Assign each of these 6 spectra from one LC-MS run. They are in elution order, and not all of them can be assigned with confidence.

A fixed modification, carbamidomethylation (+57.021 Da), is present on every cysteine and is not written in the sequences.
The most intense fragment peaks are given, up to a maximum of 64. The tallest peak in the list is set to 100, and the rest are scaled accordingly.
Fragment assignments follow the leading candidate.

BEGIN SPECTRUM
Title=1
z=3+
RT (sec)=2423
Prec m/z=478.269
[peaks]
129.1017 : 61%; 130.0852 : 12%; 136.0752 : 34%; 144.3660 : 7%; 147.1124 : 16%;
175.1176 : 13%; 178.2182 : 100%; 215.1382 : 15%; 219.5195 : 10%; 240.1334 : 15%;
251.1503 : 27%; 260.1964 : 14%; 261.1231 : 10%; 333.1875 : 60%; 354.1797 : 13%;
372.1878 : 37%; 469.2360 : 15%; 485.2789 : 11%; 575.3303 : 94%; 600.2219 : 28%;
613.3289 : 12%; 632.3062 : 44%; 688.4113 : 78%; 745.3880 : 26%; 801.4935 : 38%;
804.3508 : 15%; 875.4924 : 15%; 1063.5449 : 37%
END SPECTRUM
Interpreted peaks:
175.1176	y1
333.1875	y3
575.3303	y4
688.4113	y5
801.4935	y6
372.1878	b3
469.2360	b4
632.3062	b5
745.3880	b6
240.1334	b2-NH3
354.1797	b3-H2O
261.1231	PY internal
136.0752	Imm-Y
Match: KQDPYLLK(gg)TGR (high, 99%)
Molecular formula: C63H105N19O19 | Precursor neutral mass: 1431.785 Da

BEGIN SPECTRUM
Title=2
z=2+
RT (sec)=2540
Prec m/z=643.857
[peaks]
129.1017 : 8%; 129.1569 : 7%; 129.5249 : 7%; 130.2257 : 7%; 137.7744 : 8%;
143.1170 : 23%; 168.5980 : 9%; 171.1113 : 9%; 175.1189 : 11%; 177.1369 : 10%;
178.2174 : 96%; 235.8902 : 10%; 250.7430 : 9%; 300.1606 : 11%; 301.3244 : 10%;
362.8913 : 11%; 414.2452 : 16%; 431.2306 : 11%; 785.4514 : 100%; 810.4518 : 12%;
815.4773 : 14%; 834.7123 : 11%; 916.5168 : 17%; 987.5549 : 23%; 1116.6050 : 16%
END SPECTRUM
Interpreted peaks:
175.1189	y1
815.4773	y6
916.5168	y7
987.5549	y8
1116.6050	y9
171.1113	b2
300.1606	b3
143.1170	a2
Match: AVEATGEK(gg)VLR (high, 99%)
Molecular formula: C54H95N17O19 | Precursor neutral mass: 1285.699 Da

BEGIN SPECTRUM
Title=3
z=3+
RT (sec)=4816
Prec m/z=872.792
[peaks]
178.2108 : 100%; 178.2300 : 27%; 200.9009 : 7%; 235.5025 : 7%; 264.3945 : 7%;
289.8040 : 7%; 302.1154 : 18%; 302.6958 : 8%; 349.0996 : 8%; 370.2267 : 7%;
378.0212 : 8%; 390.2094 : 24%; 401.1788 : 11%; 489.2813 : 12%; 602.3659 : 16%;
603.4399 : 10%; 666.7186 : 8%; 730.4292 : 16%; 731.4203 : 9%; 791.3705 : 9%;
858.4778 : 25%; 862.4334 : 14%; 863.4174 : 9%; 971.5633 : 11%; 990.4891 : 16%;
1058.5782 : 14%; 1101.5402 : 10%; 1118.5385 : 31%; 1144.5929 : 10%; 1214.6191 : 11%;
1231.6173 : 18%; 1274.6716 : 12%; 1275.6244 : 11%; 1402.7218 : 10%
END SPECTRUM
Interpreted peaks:
390.2094	y3
489.2813	y4
602.3659	y5
730.4292	y6
858.4778	y7
971.5633	y8
1058.5782	y9
1274.6716	y11
1402.7218	y12
1101.5402	b9
1214.6191	b10
Match: SSQLK(gg)NLSELQDTSLQQLVSQR (fairly high, 90%)
Molecular formula: C108H186N34O41 | Precursor neutral mass: 2615.354 Da

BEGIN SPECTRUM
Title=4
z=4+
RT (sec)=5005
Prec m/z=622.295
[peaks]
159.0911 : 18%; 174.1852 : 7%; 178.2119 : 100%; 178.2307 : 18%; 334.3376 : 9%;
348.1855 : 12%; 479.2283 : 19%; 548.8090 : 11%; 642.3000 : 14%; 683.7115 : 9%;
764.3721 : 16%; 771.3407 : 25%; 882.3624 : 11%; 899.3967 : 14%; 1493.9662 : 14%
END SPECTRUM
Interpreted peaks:
348.1855	y3
479.2283	y4
642.3000	y5
771.3407	y6
899.3967	y7
764.3721	b7
882.3624	y7-NH3
159.0911	Imm-W
Match: AQHQLGEFK(gg)TWFQEYMNSK (fairly high, 90%)
Molecular formula: C112H160N30O33S | Precursor neutral mass: 2485.151 Da

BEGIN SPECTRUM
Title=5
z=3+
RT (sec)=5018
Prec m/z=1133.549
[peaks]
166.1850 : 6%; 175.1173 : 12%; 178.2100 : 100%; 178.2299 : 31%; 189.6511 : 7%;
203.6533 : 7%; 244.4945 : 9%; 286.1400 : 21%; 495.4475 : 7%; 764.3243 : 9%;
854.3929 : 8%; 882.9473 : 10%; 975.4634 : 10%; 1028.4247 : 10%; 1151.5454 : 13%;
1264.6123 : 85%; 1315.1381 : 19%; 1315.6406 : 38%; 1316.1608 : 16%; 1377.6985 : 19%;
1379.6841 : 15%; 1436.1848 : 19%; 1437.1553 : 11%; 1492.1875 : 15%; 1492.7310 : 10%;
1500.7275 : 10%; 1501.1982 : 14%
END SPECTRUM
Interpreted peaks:
175.1173	y1
1377.6985	y11
882.9473	y14 2+
1151.5454	y18 2+
1264.6123	y20 2+
1315.1381	y21 2+
1436.1848	y23 2+
1500.7275	y24 2+
286.1400	b3
1492.1875	y24-NH3 2+
854.3929	b8-NH3
764.3243	PEFFQD internal
1315.6406	y21 2+ M+1
Match: DGLLENQTPEFFQDVCKPK(gg)YSGTLNLDR (medium, 75%); alternatively DGLLENQTPEFFQDVCK(gg)PKYSGTLNLDR (very low, 15%)
Positional isomers that this scan does not fully resolve.
Precursor neutral mass: 3397.625 Da

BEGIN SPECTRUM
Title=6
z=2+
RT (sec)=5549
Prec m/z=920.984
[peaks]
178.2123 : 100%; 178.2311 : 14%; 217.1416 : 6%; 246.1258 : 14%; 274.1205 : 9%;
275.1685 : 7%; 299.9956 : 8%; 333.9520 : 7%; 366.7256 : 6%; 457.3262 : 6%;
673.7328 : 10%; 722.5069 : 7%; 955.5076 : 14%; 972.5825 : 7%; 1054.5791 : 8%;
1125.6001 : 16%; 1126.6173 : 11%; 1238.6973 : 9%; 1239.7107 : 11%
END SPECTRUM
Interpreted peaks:
275.1685	y3
955.5076	y7
1054.5791	y8
1125.6001	y9
1238.6973	y10
274.1205	b2
246.1258	a2
1239.7107	y10 M+1
Match: CIESLIAVFQK(gg)YAGK (fairly high, 85%); alternatively something else (very low, 15%)
Molecular formula: C83H133N21O24S | Precursor neutral mass: 1839.953 Da

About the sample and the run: Taxonomy: Homo sapiens. The study maps ubiquitylation sites in the ubiquitin ligase mysterin by ubiquitin remnant (K-ε-GG) profiling. HEK293T cells transiently expressed FLAG-tagged wild-type mysterin or its RING finger, RZ finger, ATPase, or combined mutants, or an empty mock control, each in duplicate. The peptides come from proteins digested with trypsin. MS instrument: Orbitrap Fusion Lumos | fragmentation: HCD.